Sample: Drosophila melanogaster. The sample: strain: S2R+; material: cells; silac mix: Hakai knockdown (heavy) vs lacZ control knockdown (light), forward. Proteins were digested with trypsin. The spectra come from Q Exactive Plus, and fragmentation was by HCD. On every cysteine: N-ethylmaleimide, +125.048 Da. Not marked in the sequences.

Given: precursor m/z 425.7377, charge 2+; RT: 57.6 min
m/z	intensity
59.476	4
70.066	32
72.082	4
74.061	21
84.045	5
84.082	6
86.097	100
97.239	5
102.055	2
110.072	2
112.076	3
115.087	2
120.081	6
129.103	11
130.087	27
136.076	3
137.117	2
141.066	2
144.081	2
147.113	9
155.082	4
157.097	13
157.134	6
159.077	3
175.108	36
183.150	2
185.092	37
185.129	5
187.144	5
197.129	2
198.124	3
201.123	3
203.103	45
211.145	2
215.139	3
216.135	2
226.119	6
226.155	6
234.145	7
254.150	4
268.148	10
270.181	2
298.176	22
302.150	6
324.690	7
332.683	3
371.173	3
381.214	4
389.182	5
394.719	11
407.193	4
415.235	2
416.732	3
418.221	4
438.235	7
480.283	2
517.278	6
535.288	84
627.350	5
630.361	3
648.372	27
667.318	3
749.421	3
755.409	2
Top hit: TTLPGFSK (firm)
Modifications: none | Elemental formula: C39H63N9O12 | Calculated mass: 849.4596 Da | Mass error: +1.4 ppm | Bond coverage: 7 of 7 | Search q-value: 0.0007 | Protein match: Sorting nexin 6, isoform B (Snx6, M9NDI3) | Organism: Drosophila melanogaster | Measured neutral mass: 849.461 Da | Order not shown by the fragments: none
Peak labels:
imm(P) 70.07
a1 74.06
imm(K-NH3) 84.08
imm(L/I) 86.10
imm(F) 120.08
y1-H2O 129.10
y1-NH3 130.09
y1 147.11
internal PG 155.08
a2 175.11
internal LP-CO 183.15
b2-H2O 185.09
internal TL-CO 187.14
internal TL-H2O 197.13
b2 203.10
internal LP 211.15
internal TL 215.14
y2-H2O 216.14
y2 234.15
y5^2+ 268.15
b3-H2O 298.18
internal PGF 302.15
y6^2+ 324.69
y3 381.21
internal PGFS 389.18
internal LPGF 415.24
parent-H2O^2+ 416.73
y4 438.24
y5-H2O 517.28
y5 535.29
y6-H2O 630.36
y6 648.37
y7 749.42